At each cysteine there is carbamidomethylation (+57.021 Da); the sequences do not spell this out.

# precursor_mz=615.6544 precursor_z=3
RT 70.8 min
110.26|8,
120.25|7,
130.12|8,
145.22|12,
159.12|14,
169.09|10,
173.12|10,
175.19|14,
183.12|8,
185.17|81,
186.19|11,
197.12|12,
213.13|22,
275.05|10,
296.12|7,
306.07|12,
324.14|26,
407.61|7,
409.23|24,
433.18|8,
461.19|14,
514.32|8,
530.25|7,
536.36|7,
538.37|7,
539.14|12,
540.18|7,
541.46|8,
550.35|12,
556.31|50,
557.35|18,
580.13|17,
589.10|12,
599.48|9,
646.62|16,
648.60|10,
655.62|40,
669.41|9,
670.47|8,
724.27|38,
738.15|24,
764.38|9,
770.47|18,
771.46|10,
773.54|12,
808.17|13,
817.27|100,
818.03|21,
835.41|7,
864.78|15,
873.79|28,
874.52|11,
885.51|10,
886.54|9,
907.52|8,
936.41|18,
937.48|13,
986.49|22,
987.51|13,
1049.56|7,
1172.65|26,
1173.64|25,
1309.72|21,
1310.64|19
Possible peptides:
- VLSVHHWTDTLFSFR [0.99]
Calculated monoisotopic mass: 1843.9370 Da
Intensity explained: 60%
Ions assigned:
175.19 y1
409.23 y3
556.31 y4
669.41 y5
770.47 y6
885.51 y7
986.49 y8
1172.65 y9
1309.72 y10
655.62 y10²⁺
724.27 y11²⁺
773.54 y12²⁺
817.27 y13²⁺
873.79 y14²⁺
213.13 b2
536.36 b5
589.10 b10²⁺
764.38 y12-H2O²⁺
808.17 y13-H2O²⁺
185.17 a2
110.26 H immonium
120.25 F immonium
159.12 W immonium
557.35 y4 13C
771.46 y6 13C
987.51 y8 13C
1310.64 y10 13C

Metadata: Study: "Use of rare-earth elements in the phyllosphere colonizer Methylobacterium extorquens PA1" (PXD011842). Taxonomy: Methylorubrum extorquens PA1. Recorded for this sample: strain: PA1; material: bacterial cells. The protease here was trypsin. The fragmentation method was HCD, and the measurements were made on Orbitrap Fusion. MS2 resolution: low (0.5 m/z tolerance).